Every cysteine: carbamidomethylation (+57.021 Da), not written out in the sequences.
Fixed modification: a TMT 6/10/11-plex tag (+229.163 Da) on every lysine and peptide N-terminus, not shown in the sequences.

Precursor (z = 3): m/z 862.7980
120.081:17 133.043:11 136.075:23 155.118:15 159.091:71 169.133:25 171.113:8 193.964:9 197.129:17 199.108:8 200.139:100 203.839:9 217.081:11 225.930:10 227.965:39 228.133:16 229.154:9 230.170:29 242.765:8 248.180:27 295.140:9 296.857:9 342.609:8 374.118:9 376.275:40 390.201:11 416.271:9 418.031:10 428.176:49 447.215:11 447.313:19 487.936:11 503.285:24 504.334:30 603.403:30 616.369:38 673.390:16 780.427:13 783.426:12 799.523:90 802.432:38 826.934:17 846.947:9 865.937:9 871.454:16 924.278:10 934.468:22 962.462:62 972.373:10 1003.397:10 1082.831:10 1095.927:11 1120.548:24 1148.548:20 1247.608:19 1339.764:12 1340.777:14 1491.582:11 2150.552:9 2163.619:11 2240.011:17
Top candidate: CLIGECWVPTNDLPVVQK [99%]
Monoisotopic mass: 2585.3751 Da
Precursor mass error: -1.1 ppm
Bonds covered: 12 of 17
Protein: V-type proton ATPase subunit a (Vha100-2, Q9VE75)
Protein positions: 318-335
Species: Drosophila melanogaster
Measured neutral mass: 2585.372 Da
Residues the ladder does not order: P9-L13, P14-V15
Ion assignments:
799.523,y5
159.091,immonium W
962.462,b6
428.176,int(PTND)
376.275,y1
802.432,b5
616.369,b3
504.334,y2
603.403,y3
230.170,cleaved tag
503.285,b2
1120.548,a7
934.468,a6
1148.548,b7
1247.608,b8
673.390,b4
390.201,b1
133.043,immonium C(cam)

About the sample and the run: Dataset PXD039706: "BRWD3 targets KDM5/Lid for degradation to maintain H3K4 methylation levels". The specimen is from Drosophila melanogaster. Experimental condition: material: embryos; time: 18-24 h after egg laying; extract: anti-HA immunoprecipitation; mixed conditions: BRWD3-HA IP and Oregon-R control IP, 3 replicates each. Proteins were subjected to digestion with trypsin. MS instrument: Orbitrap Fusion | fragmentation: HCD.